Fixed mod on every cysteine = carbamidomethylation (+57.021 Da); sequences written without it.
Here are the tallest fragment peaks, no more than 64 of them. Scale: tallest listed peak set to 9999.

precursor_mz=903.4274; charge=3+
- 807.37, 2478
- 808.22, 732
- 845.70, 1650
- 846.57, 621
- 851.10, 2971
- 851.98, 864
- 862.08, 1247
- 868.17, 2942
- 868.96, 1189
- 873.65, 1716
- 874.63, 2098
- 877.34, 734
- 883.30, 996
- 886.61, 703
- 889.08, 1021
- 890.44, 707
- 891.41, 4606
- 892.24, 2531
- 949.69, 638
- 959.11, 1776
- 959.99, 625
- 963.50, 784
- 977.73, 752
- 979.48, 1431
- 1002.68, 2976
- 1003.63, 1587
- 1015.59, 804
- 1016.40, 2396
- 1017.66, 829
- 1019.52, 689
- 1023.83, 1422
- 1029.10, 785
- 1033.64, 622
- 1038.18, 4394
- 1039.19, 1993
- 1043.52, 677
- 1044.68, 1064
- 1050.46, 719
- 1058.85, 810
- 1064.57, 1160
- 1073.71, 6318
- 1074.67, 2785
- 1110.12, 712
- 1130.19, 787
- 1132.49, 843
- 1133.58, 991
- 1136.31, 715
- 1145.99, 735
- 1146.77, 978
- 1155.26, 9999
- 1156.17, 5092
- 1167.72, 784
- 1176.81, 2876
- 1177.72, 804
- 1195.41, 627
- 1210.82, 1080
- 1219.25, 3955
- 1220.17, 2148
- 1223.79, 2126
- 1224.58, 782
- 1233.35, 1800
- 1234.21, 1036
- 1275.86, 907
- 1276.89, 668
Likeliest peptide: SALQYAASVAGLMITTECMVTDLPK and a calcium ion in place of two protons (+37.947 Da), position not fixed by the fragments
How sure: fairly high
Lower-ranked matches: -
Peak labels:
845.70,y14++
891.41,b9+
892.24,b9+ 13C
959.11,y17++
963.50,y8+
1002.68,y18++
1019.52,b11+
1038.18,y19++
1073.71,y20++
1132.49,b12+
1155.26,y21++
1176.81,b22++
1219.25,y22++
1233.35,b23++
1275.86,y23++

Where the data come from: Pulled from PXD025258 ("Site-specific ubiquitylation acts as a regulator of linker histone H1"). Experimental condition: method: intact protein mass, micrOTOF II ESI-TOF. Digestion of the proteins employed trypsin. Method used for fragmentation: CID. Fragment m/z values are accurate only to about 0.5.